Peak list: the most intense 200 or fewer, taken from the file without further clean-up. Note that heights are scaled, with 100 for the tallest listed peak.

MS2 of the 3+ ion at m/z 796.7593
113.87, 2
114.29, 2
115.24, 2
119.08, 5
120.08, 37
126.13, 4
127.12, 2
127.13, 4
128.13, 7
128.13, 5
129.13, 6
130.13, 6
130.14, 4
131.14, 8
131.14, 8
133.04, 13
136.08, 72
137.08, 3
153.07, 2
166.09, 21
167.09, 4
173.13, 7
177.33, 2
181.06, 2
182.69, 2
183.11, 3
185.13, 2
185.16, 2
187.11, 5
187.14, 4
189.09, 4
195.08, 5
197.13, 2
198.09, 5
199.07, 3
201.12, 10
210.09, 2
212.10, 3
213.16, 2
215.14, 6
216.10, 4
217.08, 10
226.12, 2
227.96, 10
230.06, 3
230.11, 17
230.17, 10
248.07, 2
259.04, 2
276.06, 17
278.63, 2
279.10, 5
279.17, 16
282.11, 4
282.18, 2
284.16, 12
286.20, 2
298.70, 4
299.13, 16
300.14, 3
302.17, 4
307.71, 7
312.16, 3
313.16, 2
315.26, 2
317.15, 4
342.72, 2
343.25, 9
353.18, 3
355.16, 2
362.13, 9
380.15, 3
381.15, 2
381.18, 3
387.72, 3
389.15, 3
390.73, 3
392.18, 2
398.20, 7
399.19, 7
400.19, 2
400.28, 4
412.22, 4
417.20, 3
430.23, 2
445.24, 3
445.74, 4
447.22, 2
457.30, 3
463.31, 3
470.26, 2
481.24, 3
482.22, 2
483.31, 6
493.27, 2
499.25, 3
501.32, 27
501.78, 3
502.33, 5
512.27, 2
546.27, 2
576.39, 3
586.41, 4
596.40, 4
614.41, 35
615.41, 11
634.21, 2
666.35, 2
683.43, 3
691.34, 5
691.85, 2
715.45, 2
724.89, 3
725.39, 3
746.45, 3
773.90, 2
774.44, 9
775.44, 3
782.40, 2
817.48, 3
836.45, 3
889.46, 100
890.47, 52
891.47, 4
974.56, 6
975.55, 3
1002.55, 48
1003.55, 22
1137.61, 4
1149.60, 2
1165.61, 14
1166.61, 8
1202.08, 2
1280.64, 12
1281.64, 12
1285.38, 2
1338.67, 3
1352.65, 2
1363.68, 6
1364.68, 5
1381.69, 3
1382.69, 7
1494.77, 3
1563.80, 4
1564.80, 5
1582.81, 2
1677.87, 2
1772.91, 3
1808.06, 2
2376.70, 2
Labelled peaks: 166.09 y1; 279.17 y2; 343.25 b1; 400.28 b2; 501.32 b3; 614.41 b4; 774.44 b5; 889.46 b6; 1002.55 b7; 1165.61 b8; 1280.64 b9; 1381.69 b10; 1494.77 b11; 483.31 b3-18; 596.40 b4-18; 1363.68 b10-18; 1563.80 b12-18; 315.26 a1; 586.41 a4; 746.45 a5; 974.56 a7; 1137.61 a8; 173.13 internal LS-28; 183.11 internal LS-18; 185.16 internal VI-28; 187.11 internal SV; 187.14 internal TL-28; 189.09 internal DT-28; 197.13 internal TL-18; 198.09 internal QS-18; 199.07 internal DT-18; 201.12 internal LS; 212.10 internal TQ-18; 213.16 internal VI; 215.14 internal TL; 216.10 internal QS; 217.08 internal DT; 230.11 internal TQ; 248.07 internal C(cam)D-28; 276.06 internal C(cam)D; 279.10 internal YD; 284.16 internal TLS-18; 299.13 internal TQS-18; 302.17 internal TLS; 317.15 internal TQS; 362.13 internal YDT-18; 380.15 internal YDT; 389.15 internal LC(cam)D; 392.18 internal DLY; 417.20 internal DTLS; 430.23 internal SITQ; 120.08 F immonium; 133.04 C(cam) immonium; 136.08 Y immonium; 230.17 cleaved tag; 126.13 reporter; 127.12 reporter; 127.13 reporter; 128.13 reporter; 128.13 reporter; 129.13 reporter; 130.13 reporter; 130.14 reporter; 131.14 reporter; 131.14 reporter; 137.08 Y immonium iso1; 167.09 y1 iso1; 300.14 internal TQS-18 iso1; 502.33 b3 iso1; 615.41 b4 iso1; 775.44 b5 iso1; 890.47 b6 iso1; 891.47 b6 iso2; 975.55 a7 iso1; 1003.55 b7 iso1; 1166.61 b8 iso1; 1281.64 b9 iso1; 1364.68 b10-18 iso1; 1564.80 b12-18 iso1
Likeliest peptide: (tmt)-LGTLC(cam)DLYDTLSITQSVIF [0.99]
Mods: a TMT 6/10/11-plex tag on the N-terminus and carbamidomethylation on C5 | Elemental formula: C105[13C]4H175N22[15N]O34S | Precursor mass error: +2.7 ppm | Intensity explained: 80% | Bond coverage: 13 of 18 | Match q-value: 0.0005 | Order not fixed by the main ion series: S12-V17

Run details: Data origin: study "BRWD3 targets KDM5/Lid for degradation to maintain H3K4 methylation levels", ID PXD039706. organism=Drosophila melanogaster. Sample conditions: material: embryos; time: 18-24 h after egg laying; extract: anti-HA immunoprecipitation; mixed conditions: BRWD3-HA IP and Oregon-R control IP, 3 replicates each. The sample was digested using trypsin. Spectra from Orbitrap Fusion, fragmentation method HCD.